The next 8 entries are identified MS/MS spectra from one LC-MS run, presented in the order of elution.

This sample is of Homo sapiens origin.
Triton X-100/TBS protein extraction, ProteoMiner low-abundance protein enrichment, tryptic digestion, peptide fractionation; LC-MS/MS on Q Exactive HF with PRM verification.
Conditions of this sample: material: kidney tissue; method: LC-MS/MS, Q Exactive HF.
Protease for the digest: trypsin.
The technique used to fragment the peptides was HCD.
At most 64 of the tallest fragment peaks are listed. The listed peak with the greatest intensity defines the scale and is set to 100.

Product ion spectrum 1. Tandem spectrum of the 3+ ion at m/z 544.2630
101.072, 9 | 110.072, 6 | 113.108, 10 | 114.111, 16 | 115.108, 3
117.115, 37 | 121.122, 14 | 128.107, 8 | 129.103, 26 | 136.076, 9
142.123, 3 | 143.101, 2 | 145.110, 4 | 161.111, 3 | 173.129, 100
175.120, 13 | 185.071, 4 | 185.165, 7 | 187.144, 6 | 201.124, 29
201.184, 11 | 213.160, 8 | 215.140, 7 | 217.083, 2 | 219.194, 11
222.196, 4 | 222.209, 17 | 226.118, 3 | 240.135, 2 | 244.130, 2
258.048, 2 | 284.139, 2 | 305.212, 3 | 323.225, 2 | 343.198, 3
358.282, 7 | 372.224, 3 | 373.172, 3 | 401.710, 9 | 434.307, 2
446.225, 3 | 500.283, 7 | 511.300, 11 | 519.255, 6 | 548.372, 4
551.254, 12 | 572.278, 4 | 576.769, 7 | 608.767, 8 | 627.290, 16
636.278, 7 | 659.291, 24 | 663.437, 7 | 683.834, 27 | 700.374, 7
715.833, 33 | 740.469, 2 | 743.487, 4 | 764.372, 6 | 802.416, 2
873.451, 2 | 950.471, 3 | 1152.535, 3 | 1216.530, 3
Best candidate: TVITDSSYKENAM(ox)R
ID confidence: firm
Formula: C67H111N19O26S
Share of listed intensity explained: 51%
Bond coverage: 7 of 13
Organism: Homo sapiens
Assigned peaks:
136.076 immonium Y
173.129 a2
175.120 y1
201.124 b2
519.255 y9-CH4SO++
551.254 y9++
572.278 y5-CH4SO
576.769 y10-CH4SO++
608.767 y10++
627.290 y11-CH4SO++
636.278 y5
659.291 y11++
683.834 y12-CH4SO++
700.374 y6-CH4SO
715.833 y12++
764.372 y6
950.471 y8-CH4SO
1152.535 y10-CH4SO
1216.530 y10

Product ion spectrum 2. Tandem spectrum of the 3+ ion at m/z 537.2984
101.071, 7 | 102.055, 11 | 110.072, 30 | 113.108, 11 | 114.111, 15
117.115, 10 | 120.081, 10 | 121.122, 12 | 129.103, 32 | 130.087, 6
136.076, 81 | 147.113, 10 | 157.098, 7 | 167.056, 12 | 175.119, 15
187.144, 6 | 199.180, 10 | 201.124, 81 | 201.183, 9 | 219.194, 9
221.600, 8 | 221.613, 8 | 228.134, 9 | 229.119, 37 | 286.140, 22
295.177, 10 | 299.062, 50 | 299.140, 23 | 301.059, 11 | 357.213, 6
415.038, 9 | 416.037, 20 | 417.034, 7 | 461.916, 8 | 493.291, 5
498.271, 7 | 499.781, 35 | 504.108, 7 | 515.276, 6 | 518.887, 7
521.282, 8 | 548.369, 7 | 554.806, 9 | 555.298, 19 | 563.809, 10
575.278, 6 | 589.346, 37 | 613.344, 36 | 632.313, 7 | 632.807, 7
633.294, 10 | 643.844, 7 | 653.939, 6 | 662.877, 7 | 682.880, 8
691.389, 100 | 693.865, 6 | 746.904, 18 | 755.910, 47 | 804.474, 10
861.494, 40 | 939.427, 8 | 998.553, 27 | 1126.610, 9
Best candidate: VEGVVQHGSKPGLFR
ID confidence: firm
Formula: C72H116N22O20
Share of listed intensity explained: 61%
Bond coverage: 10 of 14
Organism: Homo sapiens
Assigned peaks:
101.071 immonium Q
102.055 immonium E
110.072 immonium H
120.081 immonium F
129.103 internal-GV-CO
157.098 internal-GV
175.119 y1
201.124 a2
228.134 internal-VQ
229.119 b2
286.140 b3
295.177 y5++
499.781 y9++
554.806 y10-H2O++
555.298 y10-NH3++
563.809 y10++
589.346 y5
613.344 y11++
662.877 y12++
682.880 y13-NH3++
691.389 y13++
746.904 y14-H2O++
755.910 y14++
804.474 y7
861.494 y8
998.553 y9
1126.610 y10

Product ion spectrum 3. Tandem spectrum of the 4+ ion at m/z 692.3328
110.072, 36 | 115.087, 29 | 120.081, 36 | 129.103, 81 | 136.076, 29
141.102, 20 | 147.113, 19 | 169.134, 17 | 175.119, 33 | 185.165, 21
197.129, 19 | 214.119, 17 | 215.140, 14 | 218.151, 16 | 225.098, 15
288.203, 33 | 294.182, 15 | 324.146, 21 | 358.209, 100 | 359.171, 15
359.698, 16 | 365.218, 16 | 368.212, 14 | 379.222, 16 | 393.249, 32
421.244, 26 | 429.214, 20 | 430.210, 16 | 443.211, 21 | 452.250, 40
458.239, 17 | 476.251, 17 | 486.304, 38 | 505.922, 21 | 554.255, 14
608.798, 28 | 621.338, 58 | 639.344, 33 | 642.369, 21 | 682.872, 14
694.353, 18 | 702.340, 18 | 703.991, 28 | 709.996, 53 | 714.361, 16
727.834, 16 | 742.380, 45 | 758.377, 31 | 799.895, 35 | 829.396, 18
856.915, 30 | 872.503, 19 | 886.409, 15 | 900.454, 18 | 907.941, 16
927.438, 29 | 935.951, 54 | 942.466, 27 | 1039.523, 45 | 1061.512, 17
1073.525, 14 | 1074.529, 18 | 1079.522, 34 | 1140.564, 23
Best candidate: QPIVSNPC(cam)GTNN(deam)GGC(cam)SHLC(cam)LIKPGGK
ID confidence: good
Formula: C114H188N36O38S3
Share of listed intensity explained: 40%
Bond coverage: 10 of 25
Organism: Homo sapiens
Assigned peaks:
110.072 immonium H
129.103 y1-H2O
147.113 y1
358.209 y4
421.244 b4-NH3
476.251 y13+++
486.304 y5
621.338 b6-H2O
639.344 b6
709.996 y20+++
742.380 y14++
799.895 y15++
856.915 y16++
872.503 y8
927.438 y18-NH3++
935.951 y18++

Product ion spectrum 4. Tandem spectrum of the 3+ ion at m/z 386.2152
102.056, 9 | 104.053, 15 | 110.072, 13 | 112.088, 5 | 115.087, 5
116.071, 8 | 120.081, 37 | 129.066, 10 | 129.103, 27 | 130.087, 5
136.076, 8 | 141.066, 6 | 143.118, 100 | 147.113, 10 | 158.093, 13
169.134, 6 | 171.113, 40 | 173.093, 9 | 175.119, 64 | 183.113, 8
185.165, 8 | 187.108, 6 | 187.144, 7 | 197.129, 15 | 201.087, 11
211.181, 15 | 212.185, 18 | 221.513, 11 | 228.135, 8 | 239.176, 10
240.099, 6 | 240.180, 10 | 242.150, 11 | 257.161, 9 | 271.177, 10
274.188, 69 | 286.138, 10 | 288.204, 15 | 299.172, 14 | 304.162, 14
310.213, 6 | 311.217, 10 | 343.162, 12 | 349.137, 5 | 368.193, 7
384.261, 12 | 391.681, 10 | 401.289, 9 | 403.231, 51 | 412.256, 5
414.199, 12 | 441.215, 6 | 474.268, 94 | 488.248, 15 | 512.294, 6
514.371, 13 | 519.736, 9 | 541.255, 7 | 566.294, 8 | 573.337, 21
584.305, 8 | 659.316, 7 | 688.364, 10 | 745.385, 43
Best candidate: GLAGLGDVAEVR
ID confidence: firm
Formula: C49H85N15O17
Share of listed intensity explained: 62%
Bond coverage: 10 of 11
Organism: Homo sapiens
Assigned peaks:
102.056 immonium E
112.088 immonium R-NH3
129.066 internal-AG
143.118 a2
158.093 y1-NH3
171.113 b2
173.093 internal-AE-CO
175.119 y1
201.087 internal-AE
228.135 internal-GLG
242.150 b3
257.161 y2-NH3
271.177 a4
274.188 y2
286.138 internal-LGD
299.172 b4
343.162 internal-GLGD
384.261 a5
403.231 y3
412.256 b5
474.268 y4
566.294 b7-H2O
573.337 y5
584.305 b7
688.364 y6
745.385 y7

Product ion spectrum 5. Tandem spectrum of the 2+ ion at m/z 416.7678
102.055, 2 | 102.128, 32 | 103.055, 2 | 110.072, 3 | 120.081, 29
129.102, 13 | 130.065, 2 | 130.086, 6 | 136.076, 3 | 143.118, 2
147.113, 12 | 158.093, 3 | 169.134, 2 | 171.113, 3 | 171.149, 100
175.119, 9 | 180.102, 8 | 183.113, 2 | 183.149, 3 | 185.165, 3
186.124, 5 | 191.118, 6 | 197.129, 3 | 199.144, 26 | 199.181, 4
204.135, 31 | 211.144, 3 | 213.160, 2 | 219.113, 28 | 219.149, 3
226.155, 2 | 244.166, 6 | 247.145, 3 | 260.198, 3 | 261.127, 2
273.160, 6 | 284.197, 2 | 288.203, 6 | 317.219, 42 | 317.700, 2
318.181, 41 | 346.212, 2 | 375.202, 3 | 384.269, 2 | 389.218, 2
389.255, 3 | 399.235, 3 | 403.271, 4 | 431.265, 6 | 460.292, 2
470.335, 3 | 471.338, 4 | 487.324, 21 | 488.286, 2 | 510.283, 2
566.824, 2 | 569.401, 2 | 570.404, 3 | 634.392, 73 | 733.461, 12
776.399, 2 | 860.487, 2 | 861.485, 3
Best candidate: VVFAVLGK
ID confidence: firm
Formula: C41H69N9O9
Share of listed intensity explained: 77%
Bond coverage: 6 of 7
Organism: Homo sapiens
Assigned peaks:
120.081 immonium F
129.102 y1-H2O
130.086 y1-NH3
143.118 internal-AV-CO
147.113 y1
171.113 internal-AV
171.149 a2
185.165 internal-VL-CO
186.124 y2-H2O
191.118 internal-FA-CO
199.144 b2
204.135 y2
213.160 internal-VL
219.113 internal-FA
219.149 internal-VF-CO
244.166 y5++
247.145 internal-VF
284.197 internal-AVL
317.219 y3
317.700 y6++
318.181 internal-VFA
346.212 b3
399.235 b4-H2O
431.265 internal-FAVL
487.324 y5
634.392 y6
733.461 y7

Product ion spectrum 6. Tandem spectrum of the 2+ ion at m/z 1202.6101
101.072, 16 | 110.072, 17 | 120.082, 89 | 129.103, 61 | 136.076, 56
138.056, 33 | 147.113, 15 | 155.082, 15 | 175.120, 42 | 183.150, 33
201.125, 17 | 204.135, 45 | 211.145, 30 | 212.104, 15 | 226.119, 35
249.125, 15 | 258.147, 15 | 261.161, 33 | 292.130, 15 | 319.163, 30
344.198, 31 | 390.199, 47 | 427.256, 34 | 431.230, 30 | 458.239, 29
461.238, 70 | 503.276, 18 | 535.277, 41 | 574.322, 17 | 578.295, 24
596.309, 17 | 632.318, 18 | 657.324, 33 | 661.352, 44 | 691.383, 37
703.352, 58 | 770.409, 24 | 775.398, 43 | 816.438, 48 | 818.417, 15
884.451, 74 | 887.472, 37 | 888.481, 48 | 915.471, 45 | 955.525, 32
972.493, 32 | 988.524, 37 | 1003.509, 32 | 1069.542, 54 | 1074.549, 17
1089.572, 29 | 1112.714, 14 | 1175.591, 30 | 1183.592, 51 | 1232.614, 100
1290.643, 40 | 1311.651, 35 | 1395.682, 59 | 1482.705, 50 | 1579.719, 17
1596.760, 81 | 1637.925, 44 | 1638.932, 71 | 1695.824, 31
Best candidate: LFTFSLVNSYGTADINSLAADGK
ID confidence: firm
Formula: C108H166N26O36
Share of listed intensity explained: 49%
Bond coverage: 19 of 22
Organism: Homo sapiens
Assigned peaks:
120.082 immonium F
129.103 y1-H2O
136.076 immonium Y
147.113 y1
201.125 internal-SL
204.135 y2
249.125 internal-FT
261.161 b2
319.163 y3
344.198 b3-H2O
390.199 y4
461.238 y5
574.322 y6
578.295 b5-H2O
596.309 b5
661.352 y7
691.383 b6-H2O
775.398 y8
888.481 y9
1003.509 y10
1074.549 y11
1175.591 y12
1232.614 y13
1395.682 y14
1482.705 y15
1579.719 y16-NH3
1596.760 y16
1695.824 y17

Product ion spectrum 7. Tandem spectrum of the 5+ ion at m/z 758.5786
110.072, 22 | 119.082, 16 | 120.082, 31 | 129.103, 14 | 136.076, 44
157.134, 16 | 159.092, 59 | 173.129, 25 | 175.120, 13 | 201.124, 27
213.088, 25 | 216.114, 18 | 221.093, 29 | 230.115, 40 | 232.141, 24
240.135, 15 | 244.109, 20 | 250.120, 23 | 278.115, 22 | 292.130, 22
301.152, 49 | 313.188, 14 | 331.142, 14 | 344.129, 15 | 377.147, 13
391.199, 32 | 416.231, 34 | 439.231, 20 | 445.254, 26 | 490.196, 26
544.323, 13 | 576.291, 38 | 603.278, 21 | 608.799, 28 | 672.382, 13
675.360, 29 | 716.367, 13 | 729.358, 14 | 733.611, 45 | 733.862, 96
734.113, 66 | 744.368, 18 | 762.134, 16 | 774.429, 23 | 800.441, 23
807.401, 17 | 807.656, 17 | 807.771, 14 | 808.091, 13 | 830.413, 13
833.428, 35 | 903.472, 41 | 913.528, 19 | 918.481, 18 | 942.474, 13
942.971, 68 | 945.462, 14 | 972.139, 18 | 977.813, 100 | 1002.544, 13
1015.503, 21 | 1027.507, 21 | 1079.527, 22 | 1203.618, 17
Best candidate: ISGWTQALPDMVVSHLFGKEEMQSNVEVVHTYR with an M+1 precursor
ID confidence: good
Formula: C168H259N45O51S2
Share of listed intensity explained: 40%
Bond coverage: 13 of 32
Organism: Homo sapiens
Assigned peaks:
110.072 immonium H
120.082 immonium F
136.076 immonium Y
159.092 immonium W
173.129 a2
175.120 y1
201.124 b2
240.135 b3-H2O
301.152 internal-TQA
313.188 internal-QAL
331.142 internal-SGW
344.129 internal-PDM
439.231 y3
576.291 y4
675.360 y5
744.368 b7
774.429 y6
830.413 y21+++
903.472 y7
945.462 y24+++
977.813 y25+++
1002.544 y8
1015.503 y26+++
1203.618 y10

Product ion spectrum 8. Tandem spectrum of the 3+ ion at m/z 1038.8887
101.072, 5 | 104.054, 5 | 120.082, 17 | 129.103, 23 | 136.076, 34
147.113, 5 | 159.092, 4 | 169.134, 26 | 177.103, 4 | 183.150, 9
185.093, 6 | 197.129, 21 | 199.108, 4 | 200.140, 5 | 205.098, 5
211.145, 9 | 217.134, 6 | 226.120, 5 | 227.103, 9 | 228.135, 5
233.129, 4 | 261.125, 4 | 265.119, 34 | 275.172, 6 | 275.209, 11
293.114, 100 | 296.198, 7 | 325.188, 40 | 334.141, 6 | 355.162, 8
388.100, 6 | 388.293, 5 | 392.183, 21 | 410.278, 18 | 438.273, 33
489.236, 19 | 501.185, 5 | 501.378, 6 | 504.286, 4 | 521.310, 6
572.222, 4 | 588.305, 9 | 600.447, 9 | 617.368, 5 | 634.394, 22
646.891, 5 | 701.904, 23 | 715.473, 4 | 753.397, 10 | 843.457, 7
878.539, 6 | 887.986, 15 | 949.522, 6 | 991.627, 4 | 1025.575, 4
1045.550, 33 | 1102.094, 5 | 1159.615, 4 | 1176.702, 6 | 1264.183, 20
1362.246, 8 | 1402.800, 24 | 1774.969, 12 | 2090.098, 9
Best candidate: YEVPVPLNIPSMPSSTPEGQLYDVLIKK
ID confidence: firm
Formula: C143H228N32O43S
Share of listed intensity explained: 82%
Bond coverage: 17 of 27
Organism: Homo sapiens
Assigned peaks:
101.072 immonium Q
104.054 immonium M
129.103 y1-H2O
136.076 immonium Y
147.113 y1
169.134 internal-VP-CO
183.150 internal-PL-CO
185.093 internal-PS
197.129 internal-VP
199.108 internal-TP
200.140 internal-LN-CO
211.145 internal-PL
227.103 internal-PE
228.135 internal-LN
265.119 a2
275.209 y2
293.114 b2
296.198 internal-VPV
325.188 internal-PLN
388.293 y3
392.183 b3
438.273 internal-PLNI
489.236 b4
501.378 y4
521.310 internal-PVPLN
588.305 b5
600.447 y5
634.394 internal-PVPLNI
701.904 y12++
715.473 y6
878.539 y7
887.986 y16++
991.627 y8
1025.575 b9
1045.550 y19++
1102.094 y20++
1176.702 y10
1264.183 y23++
1362.246 y25++
1402.800 y12
1774.969 y16
2090.098 y19